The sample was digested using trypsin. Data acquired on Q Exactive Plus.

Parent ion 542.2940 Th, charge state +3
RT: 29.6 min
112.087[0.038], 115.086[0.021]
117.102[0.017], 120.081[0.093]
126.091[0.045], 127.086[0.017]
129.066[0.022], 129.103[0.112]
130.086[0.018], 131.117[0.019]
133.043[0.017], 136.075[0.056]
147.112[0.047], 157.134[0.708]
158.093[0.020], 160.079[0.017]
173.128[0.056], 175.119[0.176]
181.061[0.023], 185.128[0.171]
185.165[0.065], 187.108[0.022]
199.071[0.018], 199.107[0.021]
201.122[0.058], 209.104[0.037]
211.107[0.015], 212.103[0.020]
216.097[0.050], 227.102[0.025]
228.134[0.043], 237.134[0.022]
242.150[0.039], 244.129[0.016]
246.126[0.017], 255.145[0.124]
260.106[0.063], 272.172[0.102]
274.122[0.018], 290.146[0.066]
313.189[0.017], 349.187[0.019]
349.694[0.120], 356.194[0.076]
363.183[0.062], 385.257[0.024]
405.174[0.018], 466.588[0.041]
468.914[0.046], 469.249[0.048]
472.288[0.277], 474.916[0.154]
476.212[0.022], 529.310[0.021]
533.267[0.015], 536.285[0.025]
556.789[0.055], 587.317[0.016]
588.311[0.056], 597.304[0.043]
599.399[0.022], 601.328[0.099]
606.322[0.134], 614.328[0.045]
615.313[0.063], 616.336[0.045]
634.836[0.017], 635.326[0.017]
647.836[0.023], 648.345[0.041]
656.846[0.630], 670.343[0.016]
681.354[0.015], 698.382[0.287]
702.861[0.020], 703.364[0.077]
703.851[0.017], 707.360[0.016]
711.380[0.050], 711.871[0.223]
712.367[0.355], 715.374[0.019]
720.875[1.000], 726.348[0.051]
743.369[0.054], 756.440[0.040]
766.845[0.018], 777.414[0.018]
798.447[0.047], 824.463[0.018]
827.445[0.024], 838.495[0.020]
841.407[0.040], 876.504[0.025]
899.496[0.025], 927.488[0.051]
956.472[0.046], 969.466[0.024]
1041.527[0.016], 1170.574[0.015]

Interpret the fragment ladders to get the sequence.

The precursor ion at m/z 542.2940 carries charge 3+, so its neutral mass is 1623.860 Da.

From the C-terminus, the y series, with water plus one proton (19.018) as its origin:
y1 175.119: +156.101 = R
y2 272.172: +97.053 = P
y3 385.257: +113.085 = L/I
y4 472.288: +87.031 = S
y5 601.328: +129.040 = E
y6 698.382: +97.054 = P
y8 956.472: +258.090 = maybe E + E
Last y ion to whole peptide (MH+): 668.40 = a gap, not read here

With a proton (1.007) as the starting point, the b ladder from the N-terminus reads:
b2 185.128: +184.121 = tentatively A + L/I, order unknown
b3 313.189: +128.061 = Q
b? 798.447: +485.258 = a gap, not read here
b? 927.488: +129.041 = E

Given the precursor mass, the b ion at 313.189 and the y ion at 956.472 break bonds that are 356.21 apart: a gap, not read here
Given the precursor mass, the b ion at 798.447 and the y ion at 956.472 break bonds that are 129.04 apart: E

Putting the steps together: [gap 184.121]Q[gap 356.21]EEPESLPR. This is not a full sequence. Leu and Ile weigh the same, so both are written L.

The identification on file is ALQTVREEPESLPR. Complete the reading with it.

The gap of 184.121 is AL, calculated 184.121.
The gap of 356.21 is TVR, calculated 356.217.
Its calculated mass is 1623.858 Da, and the precursor gives 1623.860.

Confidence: near certain
What each peak is:
112.087  immonium R-17
157.134  a2
158.093  y1-17
173.128  int(TV-28)
175.119  y1
185.128  b2
199.107  int(EP-28)
201.122  int(TV)
227.102  int(EP)
228.134  y4-17^2+
242.150  int(LQ)
255.145  y2-17
272.172  y2
313.189  b3
349.694  y6^2+
385.257  y3
472.288  y4
536.285  parent-18^3+
556.789  y9^2+
601.328  y5
606.322  y10^2+
647.836  y11-18^2+
656.846  y11^2+
681.354  y6-17
698.382  y6
711.871  y12-18^2+
712.367  y12-17^2+
720.875  y12^2+
777.414  y13^2+
798.447  b7
899.496  a8
927.488  b8
956.472  y8